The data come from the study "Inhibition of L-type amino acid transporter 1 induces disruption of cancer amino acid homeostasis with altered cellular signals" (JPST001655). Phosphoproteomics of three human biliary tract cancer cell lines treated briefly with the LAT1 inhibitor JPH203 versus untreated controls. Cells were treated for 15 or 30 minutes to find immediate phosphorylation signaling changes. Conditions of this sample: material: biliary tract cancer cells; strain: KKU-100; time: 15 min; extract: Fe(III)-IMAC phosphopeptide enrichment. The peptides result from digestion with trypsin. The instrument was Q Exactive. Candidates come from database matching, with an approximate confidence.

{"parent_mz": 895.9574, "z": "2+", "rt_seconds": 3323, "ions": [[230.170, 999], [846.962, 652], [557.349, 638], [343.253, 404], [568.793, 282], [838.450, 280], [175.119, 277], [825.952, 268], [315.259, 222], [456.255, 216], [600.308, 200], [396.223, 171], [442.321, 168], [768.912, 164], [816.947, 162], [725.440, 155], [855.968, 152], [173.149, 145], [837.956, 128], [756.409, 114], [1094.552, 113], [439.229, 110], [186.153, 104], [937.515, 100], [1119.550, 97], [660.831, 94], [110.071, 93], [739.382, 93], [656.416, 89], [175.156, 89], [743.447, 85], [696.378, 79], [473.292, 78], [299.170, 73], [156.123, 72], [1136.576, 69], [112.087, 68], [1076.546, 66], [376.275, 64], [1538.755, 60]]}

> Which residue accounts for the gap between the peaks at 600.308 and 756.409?
The gap is 156.101, which matches arginine (R), residue mass 156.101.

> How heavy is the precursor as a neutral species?
1789.900 Da. Working: subtract the proton mass 1.00728 from the m/z, then multiply by 2.

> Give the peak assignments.
175.119 = y1 +R, 456.255 = y4 +PPS, 600.308 = y6 +GS, 756.409 = y7 +R, 343.253 = b1 +(+229.16)-L, 442.321 = b2 +V, 557.349 = b3 +D, 656.416 = b4 +V, 439.229 = y4-NH3, 739.382 = y7-NH3, 1136.576 = y11-H3PO4, 568.793 = y11-H3PO4++, 725.440 = b5-H3PO4, 937.515 = b7-H3PO4, 315.259 = a1, 846.962 = p-H3PO4++, 112.087 = immonium R-NH3, 230.170 = tag ion

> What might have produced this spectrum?
- (+229.16)-LVDVS(+79.97)PDRGSPPSR | secure

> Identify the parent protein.
G2 and S phase-expressed protein 1 (GTSE1, Q9NYZ3), residues 590 to 603.

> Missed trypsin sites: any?
The peptide has 1, after R8.